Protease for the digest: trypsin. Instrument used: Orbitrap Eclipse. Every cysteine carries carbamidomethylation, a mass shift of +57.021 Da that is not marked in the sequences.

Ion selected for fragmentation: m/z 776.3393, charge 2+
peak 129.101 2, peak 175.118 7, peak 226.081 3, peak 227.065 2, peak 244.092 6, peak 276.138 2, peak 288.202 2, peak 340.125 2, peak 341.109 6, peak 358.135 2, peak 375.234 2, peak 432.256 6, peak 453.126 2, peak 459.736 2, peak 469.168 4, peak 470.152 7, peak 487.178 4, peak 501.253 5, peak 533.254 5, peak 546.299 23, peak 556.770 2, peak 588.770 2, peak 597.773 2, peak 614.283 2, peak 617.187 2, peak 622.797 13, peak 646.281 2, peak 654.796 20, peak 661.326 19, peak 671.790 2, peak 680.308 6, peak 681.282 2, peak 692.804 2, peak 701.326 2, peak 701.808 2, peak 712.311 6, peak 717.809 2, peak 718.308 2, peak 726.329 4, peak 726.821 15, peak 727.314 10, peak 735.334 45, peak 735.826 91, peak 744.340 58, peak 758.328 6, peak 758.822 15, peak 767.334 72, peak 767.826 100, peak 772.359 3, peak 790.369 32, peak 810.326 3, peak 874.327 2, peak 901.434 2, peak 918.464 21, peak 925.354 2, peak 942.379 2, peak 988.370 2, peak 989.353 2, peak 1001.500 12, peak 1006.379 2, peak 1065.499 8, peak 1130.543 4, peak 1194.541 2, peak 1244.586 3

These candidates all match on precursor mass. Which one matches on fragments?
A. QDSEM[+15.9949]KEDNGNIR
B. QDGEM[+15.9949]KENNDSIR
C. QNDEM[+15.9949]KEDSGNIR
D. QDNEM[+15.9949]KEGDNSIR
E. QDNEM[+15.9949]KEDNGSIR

Candidate E. b and y ions matched to peaks: 5 for A, 6 for B, 15 for C, 16 for D and 19 for E.

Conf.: almost certain, 99%
Peak annotations:
767.826	p-NH3^2
767.334	p-H2O^2
744.340	p-CH4SO^2
790.369	y7
546.299	y5
918.464	y8
654.796	y11^2
661.326	y6
622.797	y11-CH4SO^2
1001.500	y9-CH4SO
1065.499	y9
175.118	y1
470.152	b4-NH3
341.109	b3-NH3
712.311	y12^2
432.256	y4
680.308	y12-CH4SO^2
244.092	b2
533.254	y9^2
501.253	y9-CH4SO^2
1130.543	y10-CH4SO
469.168	b4-H2O
487.178	b4
226.081	b2-H2O
1244.586	y11-CH4SO
772.359	y7-H2O
646.281	y11-NH3^2
1194.541	y10
617.187	b5-NH3
988.370	b8-H2O
989.353	b8-NH3
459.736	y8^2
358.135	b3
874.327	b7-NH3
227.065	b2-NH3
588.770	y10-H2O^2
375.234	y3
942.379	b8-CH4SO
901.434	y8-NH3
288.202	y2
340.125	b3-H2O
597.773	y10^2
1006.379	b8
276.138	internal-M[+15.9949]K